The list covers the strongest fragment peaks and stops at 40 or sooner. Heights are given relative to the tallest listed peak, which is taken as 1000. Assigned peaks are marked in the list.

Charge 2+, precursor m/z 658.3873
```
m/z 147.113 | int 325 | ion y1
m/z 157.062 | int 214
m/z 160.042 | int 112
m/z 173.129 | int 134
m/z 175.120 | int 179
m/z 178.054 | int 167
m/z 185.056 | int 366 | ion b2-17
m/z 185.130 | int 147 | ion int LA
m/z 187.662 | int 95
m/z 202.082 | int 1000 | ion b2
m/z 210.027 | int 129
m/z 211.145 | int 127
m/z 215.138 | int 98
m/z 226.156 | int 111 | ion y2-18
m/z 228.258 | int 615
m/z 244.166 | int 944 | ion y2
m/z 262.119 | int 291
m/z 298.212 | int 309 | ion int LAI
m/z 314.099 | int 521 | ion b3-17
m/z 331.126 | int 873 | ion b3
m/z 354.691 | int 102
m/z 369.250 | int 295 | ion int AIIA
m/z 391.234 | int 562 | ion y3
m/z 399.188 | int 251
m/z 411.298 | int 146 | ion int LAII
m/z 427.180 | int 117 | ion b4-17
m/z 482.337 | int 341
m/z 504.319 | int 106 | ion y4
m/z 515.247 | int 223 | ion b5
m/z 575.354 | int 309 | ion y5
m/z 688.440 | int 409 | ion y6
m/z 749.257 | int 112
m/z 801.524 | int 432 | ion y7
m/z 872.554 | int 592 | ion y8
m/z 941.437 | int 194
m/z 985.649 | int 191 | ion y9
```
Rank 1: SNELAIIAIFPK, probability 0.99
Chemical formula: C62H102N14O17 | Share of listed intensity explained: 72% | Bonds covered: 10 of 11 | Observed mass: 1314.760 Da

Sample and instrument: Sample species: Temnothorax nylanderi. The study asks how the cestode Anomotaenia brevis changes its ant intermediate host Temnothorax nylanderi, which lives longer and changes behaviour and colour when infected. Haemolymph proteomes of infected ants and uninfected ants were compared to find parasite-secreted proteins and shifts in host proteins. Digested with trypsin. Instrument: Q Exactive HF; fragmentation: HCD.